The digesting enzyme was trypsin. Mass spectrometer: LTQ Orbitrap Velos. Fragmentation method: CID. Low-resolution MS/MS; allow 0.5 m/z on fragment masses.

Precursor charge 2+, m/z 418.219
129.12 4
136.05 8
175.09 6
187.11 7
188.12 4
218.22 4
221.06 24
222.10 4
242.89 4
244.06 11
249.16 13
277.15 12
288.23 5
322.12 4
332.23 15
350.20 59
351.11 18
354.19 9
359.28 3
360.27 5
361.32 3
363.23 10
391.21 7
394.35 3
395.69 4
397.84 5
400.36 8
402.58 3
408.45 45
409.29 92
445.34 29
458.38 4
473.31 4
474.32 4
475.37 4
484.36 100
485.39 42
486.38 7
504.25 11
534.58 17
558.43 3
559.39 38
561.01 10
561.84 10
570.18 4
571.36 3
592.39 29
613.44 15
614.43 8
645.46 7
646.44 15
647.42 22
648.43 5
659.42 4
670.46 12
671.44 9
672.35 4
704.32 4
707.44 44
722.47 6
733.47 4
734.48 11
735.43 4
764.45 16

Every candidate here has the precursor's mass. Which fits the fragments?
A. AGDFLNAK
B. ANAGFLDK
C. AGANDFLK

A
Matched b and y ions by option: 11 for A, 1 for B and 4 for C.

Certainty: almost certain, 99%
Ions assigned: y(2) 218.22 | b(3) 244.06 | y(3) 332.23 | y(6)(2+) 354.19 | a(4) 363.23 | b(4) 391.21 | precursor-H2O(2+) 409.29 | y(4) 445.34 | b(5) 504.25 | y(5) 592.39 | y(6) 707.44 | y(7) 764.45